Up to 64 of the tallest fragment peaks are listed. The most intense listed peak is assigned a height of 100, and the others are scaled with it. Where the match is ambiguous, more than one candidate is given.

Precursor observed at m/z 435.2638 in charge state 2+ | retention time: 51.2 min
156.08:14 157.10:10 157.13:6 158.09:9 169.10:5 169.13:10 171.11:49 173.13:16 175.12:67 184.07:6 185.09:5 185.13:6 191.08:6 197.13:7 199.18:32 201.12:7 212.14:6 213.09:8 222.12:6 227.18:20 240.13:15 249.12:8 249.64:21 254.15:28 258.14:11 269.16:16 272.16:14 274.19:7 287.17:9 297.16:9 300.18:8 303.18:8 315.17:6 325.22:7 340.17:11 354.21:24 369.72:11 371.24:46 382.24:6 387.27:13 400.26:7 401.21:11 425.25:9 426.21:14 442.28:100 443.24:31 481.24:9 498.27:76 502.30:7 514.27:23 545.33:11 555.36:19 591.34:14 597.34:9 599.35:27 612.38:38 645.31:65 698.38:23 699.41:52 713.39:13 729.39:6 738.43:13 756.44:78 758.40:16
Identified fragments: y1 = 175.12; y2 = 274.19; y3 = 371.24; y4 = 442.28; y5 = 555.36; y6 = 612.38; y7 = 699.41; y8 = 756.44; b2 = 171.11; b3 = 258.14; b4 = 315.17; y1-17 = 158.09; y3-17 = 354.21; y4-17 = 425.25; y8-18 = 738.43; y8-18^2 = 369.72; b3-18 = 240.13; b4-18 = 297.16; a4 = 287.17; IA-28 internal = 157.13; AP internal = 169.10; PV-28 internal = 169.13; IA internal = 185.13; PV internal = 197.13
Top candidate: LGSGIAPVR (99%)
Modifications: none
Monoisotopic mass: 868.5131 Da
Share of listed intensity explained: 49%
Protein: Hydroxydechloroatrazine ethylaminohydrolase, putative (SPO2957, Q5LP91)
Protein's organism: Ruegeria pomeroyi
Precursor neutral mass: 868.513 Da
Probably co-isolated: GVNPDIVR/2 at m/z 435.25, with b2 = 157.10; y3 = 387.27; y4 = 502.30; y5 = 599.35; y6 = 713.39

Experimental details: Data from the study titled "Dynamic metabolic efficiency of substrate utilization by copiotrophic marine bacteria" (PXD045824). The study's record names Alteromonas macleodii and Ruegeria pomeroyi DSS-3. Cleaved with trypsin. The measurements were made on Orbitrap Fusion.